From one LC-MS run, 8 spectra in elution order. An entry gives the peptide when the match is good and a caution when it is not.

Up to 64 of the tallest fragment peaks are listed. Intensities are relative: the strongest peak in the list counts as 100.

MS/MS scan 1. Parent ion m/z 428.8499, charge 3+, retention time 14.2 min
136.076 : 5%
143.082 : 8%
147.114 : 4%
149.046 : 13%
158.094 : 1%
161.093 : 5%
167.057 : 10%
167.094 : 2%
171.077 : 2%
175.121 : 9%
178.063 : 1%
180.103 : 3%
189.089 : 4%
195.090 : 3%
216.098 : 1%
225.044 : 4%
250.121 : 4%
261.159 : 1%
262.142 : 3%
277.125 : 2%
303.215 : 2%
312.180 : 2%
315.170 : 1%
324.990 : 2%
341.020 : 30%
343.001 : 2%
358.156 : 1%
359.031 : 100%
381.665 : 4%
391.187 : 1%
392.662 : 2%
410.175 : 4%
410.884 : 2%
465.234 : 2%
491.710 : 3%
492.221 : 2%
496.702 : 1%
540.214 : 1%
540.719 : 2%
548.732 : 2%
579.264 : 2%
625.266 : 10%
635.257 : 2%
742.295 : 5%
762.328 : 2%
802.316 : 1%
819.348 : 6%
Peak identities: y1 +R = 175.121, y2 +H = 312.180, y3 +H[+15.9949] = 465.234, y4 +C[+57.0215] = 625.266, y5 +H = 762.328, y5²⁺ = 381.665, y6 +G = 819.348, y6²⁺ = 410.175, y7²⁺ +Y = 491.710, y8²⁺ +N = 548.732, b2 +ST = 189.089, y1-NH3 = 158.094, y6-NH3 = 802.316, y8-NH3²⁺ = 540.214, b2-H2O = 171.077, a2 = 161.093, int YGH = 358.156, Y immonium = 136.076, y8-NH3²⁺+i = 540.719
Leading candidate: STNYGHC[+57.0215]H[+15.9949]HR (favoured, 70%)

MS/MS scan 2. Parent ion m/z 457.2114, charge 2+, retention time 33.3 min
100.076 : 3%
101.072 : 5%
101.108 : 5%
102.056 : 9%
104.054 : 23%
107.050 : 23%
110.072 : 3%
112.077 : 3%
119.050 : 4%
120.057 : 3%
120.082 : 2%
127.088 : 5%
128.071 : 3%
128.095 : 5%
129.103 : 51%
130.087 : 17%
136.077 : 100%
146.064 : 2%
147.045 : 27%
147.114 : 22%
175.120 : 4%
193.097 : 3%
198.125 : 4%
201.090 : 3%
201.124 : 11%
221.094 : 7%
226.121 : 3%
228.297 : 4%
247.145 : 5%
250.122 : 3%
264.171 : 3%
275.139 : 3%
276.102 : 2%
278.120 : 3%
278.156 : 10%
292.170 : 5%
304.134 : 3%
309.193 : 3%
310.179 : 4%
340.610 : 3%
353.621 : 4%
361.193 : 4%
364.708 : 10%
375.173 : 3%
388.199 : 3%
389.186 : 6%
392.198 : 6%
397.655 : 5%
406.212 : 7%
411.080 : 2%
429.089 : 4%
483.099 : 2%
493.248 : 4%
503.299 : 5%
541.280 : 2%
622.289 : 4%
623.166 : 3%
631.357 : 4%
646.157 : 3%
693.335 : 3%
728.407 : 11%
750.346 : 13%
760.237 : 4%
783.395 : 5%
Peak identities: y1 +K = 147.114, y2 +M = 278.156, y3 +N = 392.198, y4 +T = 493.248, y5 +E = 622.289, y6 +A = 693.335, y7 +G = 750.346, b2 +YG = 221.094, y1-H2O = 129.103, y1-NH3 = 130.087, y3-NH3 = 375.173, a2 = 193.097, int AE = 201.090, K immonium = 101.108, E immonium = 102.056, M immonium = 104.054, Y immonium = 136.077
Leading candidate: YGAETNMK (secure, 99%)
Elemental formula: C38H60N10O14S
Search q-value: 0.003

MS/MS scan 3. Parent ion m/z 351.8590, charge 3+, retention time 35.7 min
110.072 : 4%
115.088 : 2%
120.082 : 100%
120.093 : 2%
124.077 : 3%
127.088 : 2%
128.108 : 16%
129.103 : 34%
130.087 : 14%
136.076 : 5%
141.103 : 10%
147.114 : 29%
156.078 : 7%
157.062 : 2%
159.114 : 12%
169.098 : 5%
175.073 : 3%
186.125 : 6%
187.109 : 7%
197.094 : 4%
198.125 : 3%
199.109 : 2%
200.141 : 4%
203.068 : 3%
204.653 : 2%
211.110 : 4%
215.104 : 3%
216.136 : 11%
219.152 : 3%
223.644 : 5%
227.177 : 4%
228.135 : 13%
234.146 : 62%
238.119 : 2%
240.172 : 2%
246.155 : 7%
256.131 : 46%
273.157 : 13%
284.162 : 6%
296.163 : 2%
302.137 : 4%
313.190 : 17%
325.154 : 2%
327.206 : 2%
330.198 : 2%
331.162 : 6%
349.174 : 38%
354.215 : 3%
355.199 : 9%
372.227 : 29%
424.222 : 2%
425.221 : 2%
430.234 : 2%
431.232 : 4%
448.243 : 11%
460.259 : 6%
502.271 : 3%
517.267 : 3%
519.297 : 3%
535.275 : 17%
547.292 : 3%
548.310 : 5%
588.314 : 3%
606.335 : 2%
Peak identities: y1 +K = 147.114, y2 +S = 234.146, y3 +D = 349.174, y4 +V = 448.243, y5 +S = 535.275, b2 +SK[+57.0215] = 273.157, b3 +V = 372.227, b4 +F = 519.297, y1-H2O = 129.103, y1-NH3 = 130.087, y2-H2O = 216.136, y3-H2O = 331.162, y4-H2O = 430.234, y5-H2O = 517.267, b2-NH3 = 256.131, b3-H2O = 354.215, b3-NH3 = 355.199, b4-NH3 = 502.271, b5-H2O = 588.314, int SV-CO = 159.114, int SV-H2O = 169.098, int DS-CO = 175.073, int SV = 187.109, int DS = 203.068, int VD = 215.104, int SVD = 302.137, F immonium = 120.082
Leading candidate: SK[+57.0215]VFSVDSK (uncertain, 60%); [+57.0215]-SKVFSVDSK (outside chance, 10%)
The site of the modification is ambiguous.

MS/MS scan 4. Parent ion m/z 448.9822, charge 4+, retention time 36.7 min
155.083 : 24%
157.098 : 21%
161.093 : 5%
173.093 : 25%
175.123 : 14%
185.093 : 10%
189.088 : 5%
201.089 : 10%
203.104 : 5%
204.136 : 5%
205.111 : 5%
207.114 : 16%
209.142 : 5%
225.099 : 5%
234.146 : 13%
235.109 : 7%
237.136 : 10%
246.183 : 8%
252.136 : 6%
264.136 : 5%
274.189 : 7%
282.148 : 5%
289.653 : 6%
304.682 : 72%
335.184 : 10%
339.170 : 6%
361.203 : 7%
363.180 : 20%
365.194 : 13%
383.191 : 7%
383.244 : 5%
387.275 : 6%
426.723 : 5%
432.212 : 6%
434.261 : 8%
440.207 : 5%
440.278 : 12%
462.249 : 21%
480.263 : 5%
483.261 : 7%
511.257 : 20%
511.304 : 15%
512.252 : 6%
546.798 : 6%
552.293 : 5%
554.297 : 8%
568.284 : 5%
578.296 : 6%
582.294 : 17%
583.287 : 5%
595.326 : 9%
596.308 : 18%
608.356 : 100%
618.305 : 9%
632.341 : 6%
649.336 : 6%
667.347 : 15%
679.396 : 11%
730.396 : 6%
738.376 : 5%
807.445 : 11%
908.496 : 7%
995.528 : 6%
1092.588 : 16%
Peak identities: nothing assigned
Leading candidate: not identified

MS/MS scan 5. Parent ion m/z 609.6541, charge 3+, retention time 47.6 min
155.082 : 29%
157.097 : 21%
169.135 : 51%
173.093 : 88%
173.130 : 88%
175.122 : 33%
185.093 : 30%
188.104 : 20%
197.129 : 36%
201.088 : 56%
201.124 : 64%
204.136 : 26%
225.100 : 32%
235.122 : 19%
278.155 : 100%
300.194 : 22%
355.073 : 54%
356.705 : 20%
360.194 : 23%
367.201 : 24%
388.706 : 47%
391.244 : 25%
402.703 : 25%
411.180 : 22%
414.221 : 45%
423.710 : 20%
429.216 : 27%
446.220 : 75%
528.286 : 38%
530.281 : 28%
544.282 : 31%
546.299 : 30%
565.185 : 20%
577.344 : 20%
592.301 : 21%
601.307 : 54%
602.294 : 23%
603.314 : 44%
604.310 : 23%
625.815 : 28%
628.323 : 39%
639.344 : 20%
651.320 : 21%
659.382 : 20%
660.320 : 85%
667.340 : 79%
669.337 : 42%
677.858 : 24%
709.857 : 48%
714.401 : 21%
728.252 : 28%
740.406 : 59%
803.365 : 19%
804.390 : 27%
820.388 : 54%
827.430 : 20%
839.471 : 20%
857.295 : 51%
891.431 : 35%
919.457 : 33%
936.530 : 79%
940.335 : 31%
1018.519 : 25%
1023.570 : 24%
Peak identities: y2 +MK = 278.155, y3 +I = 391.244, y5 +SV = 577.344, y6 +Y = 740.406, y7 +V = 839.471, y8 +P = 936.530, y9 +S = 1023.570, y11²⁺ +H[+57.0215]H = 677.858, b5 = 667.340, b6 +H = 804.390, b6²⁺ = 402.703, b7 +S = 891.431, b7²⁺ = 446.220, b9²⁺ +PV = 544.282, b10²⁺ +Y = 625.815, b11²⁺ +S = 669.337, b11-H2O²⁺ = 660.320, b12-H2O²⁺ = 709.857, a5 = 639.344, int SVI = 300.194, int PVY = 360.194, int PVYSV = 546.299, int PVYSVI = 659.382
Leading candidate: MNVKH[+57.0215]HSPVYSVIMK (outside chance, 25%); MNVKHH[+57.0215]SPVYSVIMK (outside chance, 20%); [+57.0215]-MNVKHHSPVYSVIMK (outside chance, 10%); MNVK[+57.0215]HHSPVYSVIMK (outside chance, 10%)
The site of the modification is ambiguous.

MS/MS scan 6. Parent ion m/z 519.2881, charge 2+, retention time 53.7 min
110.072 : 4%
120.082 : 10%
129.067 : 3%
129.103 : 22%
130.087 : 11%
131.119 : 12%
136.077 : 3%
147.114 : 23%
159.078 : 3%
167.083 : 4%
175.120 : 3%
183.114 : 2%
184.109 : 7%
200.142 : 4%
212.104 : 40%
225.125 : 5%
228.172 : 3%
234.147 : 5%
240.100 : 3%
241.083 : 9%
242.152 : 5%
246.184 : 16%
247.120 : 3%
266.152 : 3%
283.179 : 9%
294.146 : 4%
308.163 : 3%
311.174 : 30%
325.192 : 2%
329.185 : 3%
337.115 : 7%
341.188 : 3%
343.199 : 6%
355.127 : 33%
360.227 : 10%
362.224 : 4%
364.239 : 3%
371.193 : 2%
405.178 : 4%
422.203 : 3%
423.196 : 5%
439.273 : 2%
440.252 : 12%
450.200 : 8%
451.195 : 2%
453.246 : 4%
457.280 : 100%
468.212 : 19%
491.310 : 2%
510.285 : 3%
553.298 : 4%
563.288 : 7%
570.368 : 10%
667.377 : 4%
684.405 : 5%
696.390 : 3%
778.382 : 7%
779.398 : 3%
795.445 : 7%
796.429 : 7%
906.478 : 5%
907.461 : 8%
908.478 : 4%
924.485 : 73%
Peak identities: y1 +K = 147.114, y2 +V = 246.184, y3 +N = 360.227, y4 +P = 457.280, y5 +L = 570.368, y6 +N[-17.0265] = 667.377, y7 +E = 796.429, y8 +Q = 924.485, b2 +LQ = 242.152, b3 +E = 371.193, b4 +N[-17.0265] = 468.212, y1-H2O = 129.103, y1-NH3 = 130.087, y2-H2O = 228.172, y4-NH3 = 440.252, y7-NH3 = 779.398, y8-H2O = 906.478, y8-NH3 = 907.461, b2-NH3 = 225.125, b4-H2O = 450.200, b5-H2O = 563.288, a3 = 343.199, parent-H2O²⁺ = 510.285, int PN-CO = 184.109, int PN = 212.104, int N[-17.0265]LP = 308.163, int PNV = 311.174, int LPN = 325.192, int QEN[-17.0265]-H2O = 337.115, int QEN[-17.0265] = 355.127, int N[-17.0265]LPN = 422.203
Leading candidate: LQEN[-17.0265]LPNVK (favoured, 70%)

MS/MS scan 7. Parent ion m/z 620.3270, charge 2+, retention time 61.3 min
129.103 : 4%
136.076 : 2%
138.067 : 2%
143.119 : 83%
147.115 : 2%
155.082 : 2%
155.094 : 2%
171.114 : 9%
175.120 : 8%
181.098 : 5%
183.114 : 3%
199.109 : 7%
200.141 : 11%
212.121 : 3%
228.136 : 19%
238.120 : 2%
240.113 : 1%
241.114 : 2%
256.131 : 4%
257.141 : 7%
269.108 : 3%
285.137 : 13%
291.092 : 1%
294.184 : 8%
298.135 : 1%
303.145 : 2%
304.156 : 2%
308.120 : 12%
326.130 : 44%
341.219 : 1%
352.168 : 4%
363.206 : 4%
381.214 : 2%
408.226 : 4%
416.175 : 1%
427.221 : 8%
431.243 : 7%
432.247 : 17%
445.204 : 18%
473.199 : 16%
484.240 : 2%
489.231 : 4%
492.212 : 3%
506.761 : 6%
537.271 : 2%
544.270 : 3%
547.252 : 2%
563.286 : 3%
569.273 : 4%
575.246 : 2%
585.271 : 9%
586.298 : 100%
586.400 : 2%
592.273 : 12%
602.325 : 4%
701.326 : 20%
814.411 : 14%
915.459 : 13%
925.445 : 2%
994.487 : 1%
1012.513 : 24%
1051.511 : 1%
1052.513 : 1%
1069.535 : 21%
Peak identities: y1 +R = 175.120, y5 = 586.298, y6 +D = 701.326, y7 +L = 814.411, y8 +T = 915.459, y9 +P = 1012.513, y9²⁺ = 506.761, y10 +G = 1069.535, b1 +[+57.0215]-L = 171.114, b2 +G = 228.136, y5-NH3 = 569.273, y5-NH3²⁺ = 285.137, y10-NH3 = 1052.513, b4-H2O = 408.226, a1 = 143.119, a2 = 200.141, int GP = 155.082, int PT-H2O = 181.098, int PT = 199.109, int GPT-H2O = 238.120, int GPT = 256.131, int PTLD = 427.221
Leading candidate: [+57.0215]-LGPTLDPANER (favoured, 80%)

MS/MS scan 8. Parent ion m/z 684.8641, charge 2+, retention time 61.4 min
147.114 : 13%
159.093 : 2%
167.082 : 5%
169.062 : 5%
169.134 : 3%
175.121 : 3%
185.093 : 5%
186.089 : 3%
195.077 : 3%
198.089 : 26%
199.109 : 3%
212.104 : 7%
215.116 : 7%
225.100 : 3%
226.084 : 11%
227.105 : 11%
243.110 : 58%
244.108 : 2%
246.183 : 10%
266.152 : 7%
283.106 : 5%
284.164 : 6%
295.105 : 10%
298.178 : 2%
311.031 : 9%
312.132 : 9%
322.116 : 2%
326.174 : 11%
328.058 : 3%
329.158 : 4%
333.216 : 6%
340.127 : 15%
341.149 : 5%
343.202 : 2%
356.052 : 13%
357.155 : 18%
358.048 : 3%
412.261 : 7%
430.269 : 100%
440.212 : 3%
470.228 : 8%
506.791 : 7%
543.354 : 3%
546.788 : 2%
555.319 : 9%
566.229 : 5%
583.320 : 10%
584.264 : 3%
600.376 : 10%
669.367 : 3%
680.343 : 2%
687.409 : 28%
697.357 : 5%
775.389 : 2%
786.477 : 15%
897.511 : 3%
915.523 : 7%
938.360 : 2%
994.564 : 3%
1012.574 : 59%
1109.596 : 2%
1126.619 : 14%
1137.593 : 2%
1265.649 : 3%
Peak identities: y1 +K = 147.114, y2 +V = 246.183, y3 +S = 333.216, y4 +P = 430.269, y5 +I = 543.354, y6 +G = 600.376, y7 +S = 687.409, y8 +V = 786.477, y9 +E = 915.523, y10 +P = 1012.574, y10²⁺ = 506.791, y11 +N = 1126.619, b2 +[+57.0215]-GQ = 243.110, b3 +N = 357.155, y4-H2O = 412.261, y9-H2O = 897.511, y10-H2O = 994.564, y11-NH3 = 1109.596, b2-H2O = 225.100, b2-NH3 = 226.084, b3-NH3 = 340.127, b5-NH3 = 566.229, a2 = 215.116, a3 = 329.158, int PS-H2O = 167.082, int PS = 185.093, int PE-CO = 199.109, int NP = 212.104, int PE = 227.105, int PSV-H2O = 266.152, int PSV = 284.164, int IPS = 298.178, int PEV = 326.174, int NPE = 341.149, int PEVSG = 470.228
Leading candidate: [+57.0215]-GQNPEVSGIPSVK (uncertain, 45%)

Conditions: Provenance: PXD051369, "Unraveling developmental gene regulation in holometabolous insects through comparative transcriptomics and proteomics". The biological material was derived from Bombyx mori. Sample details: material: whole animal; time: egg, freshly laid (white); stage: egg. The proteins were cleaved with trypsin. The peptide ions were fragmented by HCD; the mass spectrometer was Orbitrap Exploris 480.